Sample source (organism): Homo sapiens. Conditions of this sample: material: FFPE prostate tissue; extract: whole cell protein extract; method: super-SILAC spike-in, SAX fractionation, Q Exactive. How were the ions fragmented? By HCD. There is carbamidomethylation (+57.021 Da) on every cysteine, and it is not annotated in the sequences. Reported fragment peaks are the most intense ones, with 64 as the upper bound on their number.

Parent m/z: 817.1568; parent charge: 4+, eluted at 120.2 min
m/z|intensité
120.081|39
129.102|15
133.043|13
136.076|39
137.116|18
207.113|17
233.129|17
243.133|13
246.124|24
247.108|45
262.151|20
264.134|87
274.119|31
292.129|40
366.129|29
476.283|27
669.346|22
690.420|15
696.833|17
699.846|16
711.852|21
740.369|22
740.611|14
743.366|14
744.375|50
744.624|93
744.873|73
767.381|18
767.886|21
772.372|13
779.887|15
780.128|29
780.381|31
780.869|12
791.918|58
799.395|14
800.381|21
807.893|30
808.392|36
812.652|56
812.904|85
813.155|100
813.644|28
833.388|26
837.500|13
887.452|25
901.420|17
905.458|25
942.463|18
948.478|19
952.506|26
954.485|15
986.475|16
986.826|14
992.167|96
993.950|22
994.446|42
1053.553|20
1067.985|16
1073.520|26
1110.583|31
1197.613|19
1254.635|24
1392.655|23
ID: QYPYNNLYLERGGDPSKEPERVVHYEI
Match probability: 60%
Observed mass: 3264.598 Da
Peak assignments: 791.918 is y13++, 905.458 is y23+++, 992.167 is y25+++, 744.375 is y25++++, 292.129 is b2, 243.133 is y2-H2O, 274.119 is b2-H2O, 833.388 is b14-H2O++, 264.134 is a2, 812.652 is precursor-H2O++++, 812.904 is precursor-NH3++++, 136.076 is immonium Y, 744.624 is y25++++ iso1, 744.873 is y25++++ iso2, 813.155 is precursor-NH3++++ iso1